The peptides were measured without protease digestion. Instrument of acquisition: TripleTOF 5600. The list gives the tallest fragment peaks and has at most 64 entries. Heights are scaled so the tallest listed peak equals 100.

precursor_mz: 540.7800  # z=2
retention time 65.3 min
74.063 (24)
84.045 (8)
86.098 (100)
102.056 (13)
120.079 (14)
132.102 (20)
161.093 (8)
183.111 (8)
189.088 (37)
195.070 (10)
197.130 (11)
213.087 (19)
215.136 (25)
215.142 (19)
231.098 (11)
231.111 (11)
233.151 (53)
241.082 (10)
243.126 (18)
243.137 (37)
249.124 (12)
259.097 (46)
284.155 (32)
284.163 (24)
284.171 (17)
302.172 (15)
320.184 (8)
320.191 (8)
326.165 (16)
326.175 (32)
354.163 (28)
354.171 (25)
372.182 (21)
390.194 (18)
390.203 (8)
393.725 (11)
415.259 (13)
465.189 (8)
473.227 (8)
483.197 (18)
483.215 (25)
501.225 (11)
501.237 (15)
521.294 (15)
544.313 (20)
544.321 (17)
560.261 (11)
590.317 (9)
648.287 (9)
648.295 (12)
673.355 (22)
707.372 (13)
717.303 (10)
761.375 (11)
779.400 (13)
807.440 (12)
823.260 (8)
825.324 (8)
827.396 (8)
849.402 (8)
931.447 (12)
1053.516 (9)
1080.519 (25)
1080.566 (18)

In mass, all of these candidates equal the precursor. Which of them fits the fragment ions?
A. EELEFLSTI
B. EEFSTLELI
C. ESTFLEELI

Candidate A, EELEFLSTI.

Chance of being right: 99%
Peak assignments:
132.102: y1
233.151: y2
320.184: y3
259.097: b2
372.182: b3
501.225: b4
648.287: b5
761.375: b6
215.142: y2-18
302.172: y3-18
415.259: y4-18
241.082: b2-18
354.163: b3-18
483.215: b4-18
931.447: b8-18
102.056: a1
231.098: a2
473.227: a4
390.203: internal LEF
84.045: immonium E-18
86.098: immonium L/I
120.079: immonium F